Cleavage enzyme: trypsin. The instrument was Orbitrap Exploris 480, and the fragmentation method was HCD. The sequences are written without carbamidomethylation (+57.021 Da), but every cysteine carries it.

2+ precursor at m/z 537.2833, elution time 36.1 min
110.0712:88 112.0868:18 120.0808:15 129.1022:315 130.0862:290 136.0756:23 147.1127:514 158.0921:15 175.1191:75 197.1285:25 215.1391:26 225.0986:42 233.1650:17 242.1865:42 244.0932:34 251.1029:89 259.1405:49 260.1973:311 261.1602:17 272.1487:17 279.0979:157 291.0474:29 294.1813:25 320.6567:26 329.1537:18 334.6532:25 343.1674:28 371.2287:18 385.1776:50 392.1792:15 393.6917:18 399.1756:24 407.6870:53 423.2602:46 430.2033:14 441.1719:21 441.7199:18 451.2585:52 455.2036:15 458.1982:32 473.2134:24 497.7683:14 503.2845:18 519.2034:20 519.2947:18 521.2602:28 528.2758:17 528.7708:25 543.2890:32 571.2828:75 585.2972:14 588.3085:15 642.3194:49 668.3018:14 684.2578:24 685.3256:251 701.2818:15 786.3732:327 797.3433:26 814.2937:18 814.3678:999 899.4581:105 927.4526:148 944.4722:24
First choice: GDREINEIK (99%)
Modified residues: none; Formula: C44H76N14O17; Precursor mass error: +0.7 ppm; Bond coverage: 7 of 8; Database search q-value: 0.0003; Observed mass: 1072.552 Da; Residues the ladder does not order: G1-D2
Assigned peaks:
110.0712 88 unknown
112.0868 18 immonium R-NH3
120.0808 15 unknown
129.1022 315 y1-H2O
130.0862 290 y1-NH3
136.0756 23 unknown
147.1127 514 y1
158.0921 15 unknown
175.1191 75 unknown
197.1285 25 unknown
215.1391 26 unknown
225.0986 42 unknown
233.1650 17 unknown
242.1865 42 y2-H2O
244.0932 34 internal NE
251.1029 89 unknown
259.1405 49 unknown
260.1973 311 y2
261.1602 17 unknown
272.1487 17 unknown
279.0979 157 unknown
291.0474 29 unknown
294.1813 25 unknown
320.6567 26 unknown
329.1537 18 b3
334.6532 25 b6-NH3++
343.1674 28 b6++
371.2287 18 y3-H2O
385.1776 50 unknown
392.1792 15 unknown
393.6917 18 unknown
399.1756 24 b7-NH3++
407.6870 53 b7++
423.2602 46 unknown
430.2033 14 a4
441.1719 21 b4-NH3
441.7199 18 unknown
451.2585 52 y7++
455.2036 15 unknown
458.1982 32 b4
473.2134 24 unknown
497.7683 14 unknown
503.2845 18 y4
519.2034 20 unknown
519.2947 18 unknown
521.2602 28 unknown
528.2758 17 precursor-H2O++
528.7708 25 precursor-NH3++
543.2890 32 a5
571.2828 75 b5
585.2972 14 unknown
588.3085 15 unknown
642.3194 49 unknown
668.3018 14 b6-NH3
684.2578 24 unknown
685.3256 251 b6
701.2818 15 unknown
786.3732 327 a7
797.3433 26 b7-NH3
814.2937 18 unknown
814.3678 999 b7
899.4581 105 a8
927.4526 148 b8
944.4722 24 unknown